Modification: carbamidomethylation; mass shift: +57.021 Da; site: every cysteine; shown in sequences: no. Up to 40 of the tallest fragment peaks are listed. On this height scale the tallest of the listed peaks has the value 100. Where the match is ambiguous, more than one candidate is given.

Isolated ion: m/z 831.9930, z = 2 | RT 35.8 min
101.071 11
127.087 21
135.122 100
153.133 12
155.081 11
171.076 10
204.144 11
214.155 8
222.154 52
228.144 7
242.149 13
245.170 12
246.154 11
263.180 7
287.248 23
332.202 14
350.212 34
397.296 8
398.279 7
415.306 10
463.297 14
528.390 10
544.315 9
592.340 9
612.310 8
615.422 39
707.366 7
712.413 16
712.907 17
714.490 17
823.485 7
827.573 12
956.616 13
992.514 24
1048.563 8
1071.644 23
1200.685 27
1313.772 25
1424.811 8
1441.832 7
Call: SK(+6)QLEDELVSLQK(+6)K(+6) (0.99)
Modifications: a heavy SILAC label on K2, a heavy SILAC label on K13 and a heavy SILAC label on K14
Formula: C53[13C]18H125N19O25
Mass error: +1.0 ppm
Intensity explained: 83%
Cleavages seen: 12 of 13
Protein match: Tropomyosin alpha-1 chain (Tpm1, P58771)
Protein positions: 36-49
Species: Mus musculus
Residues whose order the peaks leave open: S1-K2
Peak annotations:
| m/z | ion |
|---|---|
| 101.071 | Q immonium |
| 135.122 | y1-H2O |
| 153.133 | y1 |
| 204.144 | b2-H2O |
| 214.155 | internal QL-CO |
| 222.154 | b2 |
| 242.149 | internal QL |
| 263.180 | internal K(+6)Q |
| 287.248 | y2 |
| 332.202 | b3-H2O |
| 350.212 | b3 |
| 397.296 | y3-H2O |
| 398.279 | y3-NH3 |
| 415.306 | y3 |
| 463.297 | b4 |
| 528.390 | y4 |
| 592.340 | b5 |
| 615.422 | y5 |
| 707.366 | b6 |
| 712.413 | y12-H2O^2+ |
| 712.907 | y12-NH3^2+ |
| 714.490 | y6 |
| 823.485 | p-NH3^2+ |
| 827.573 | y7 |
| 956.616 | y8 |
| 1048.563 | b9 |
| 1071.644 | y9 |
| 1200.685 | y10 |
| 1313.772 | y11 |
| 1424.811 | y12-NH3 |
| 1441.832 | y12 |

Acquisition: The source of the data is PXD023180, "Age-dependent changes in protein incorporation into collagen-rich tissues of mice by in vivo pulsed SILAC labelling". The specimen is from Mus musculus. Sample details: treatment: pulsed SILAC heavy lysine diet. The protease used was trypsin. Ions fragmented via HCD.